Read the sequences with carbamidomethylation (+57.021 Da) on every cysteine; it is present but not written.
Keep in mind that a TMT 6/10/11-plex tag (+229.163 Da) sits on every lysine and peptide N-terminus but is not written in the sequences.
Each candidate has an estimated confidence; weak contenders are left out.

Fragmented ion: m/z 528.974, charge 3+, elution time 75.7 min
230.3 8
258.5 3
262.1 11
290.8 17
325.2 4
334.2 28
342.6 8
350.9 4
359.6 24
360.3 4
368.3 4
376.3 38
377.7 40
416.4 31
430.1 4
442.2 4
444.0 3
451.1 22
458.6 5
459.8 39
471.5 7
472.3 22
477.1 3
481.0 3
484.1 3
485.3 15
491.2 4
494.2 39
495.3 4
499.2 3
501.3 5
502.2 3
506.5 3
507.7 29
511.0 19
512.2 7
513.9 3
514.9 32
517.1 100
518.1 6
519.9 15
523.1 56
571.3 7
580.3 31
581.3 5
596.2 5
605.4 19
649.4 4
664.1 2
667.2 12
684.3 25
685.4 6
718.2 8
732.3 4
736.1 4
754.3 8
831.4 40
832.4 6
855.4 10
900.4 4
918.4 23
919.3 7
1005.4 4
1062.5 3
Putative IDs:
1. VLELFSSGM[Oxidation]K, 99%
Formula: C66[13C]8H123N13[15N]2O20S
Calculated monoisotopic mass: 1583.8999 Da
Bonds covered: 8 of 9
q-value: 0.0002
Order taken from the database: V1-L2
Annotation: 377.7 is y5 2+; 831.4 is b5; 459.8 is b6 2+; 494.2 is b7-H2O 2+; 376.3 is y1; 416.4 is b5 2+; 580.3 is y3; 507.7 is y7 2+; 334.2 is y4 2+; 684.3 is b4; 918.4 is b6; 451.1 is y6 2+; 605.4 is b9 2+; 290.8 is y3 2+; 667.2 is y4; 262.1 is y2 2+; 754.3 is y5; 919.3 is b6 13C; 571.3 is b3; 832.4 is b5 13C; 685.4 is b4 13C; 596.2 is b9-H2O 2+; 581.3 is y3 13C; 442.2 is b2; 1005.4 is b7; 900.4 is b6-H2O; 1062.5 is b8

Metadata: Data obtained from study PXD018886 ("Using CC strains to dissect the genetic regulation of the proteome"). Sample organism: Mus musculus. Sample conditions: material: liver; strain: Collaborative Cross inbred strains (mixed); mixed: 10 Collaborative Cross mice of both sexes plus pooled reference channel. Digestion protease: trypsin. Acquisition: CID on Orbitrap Fusion Lumos. Fragment masses are of low resolution, good to about 0.5 m/z.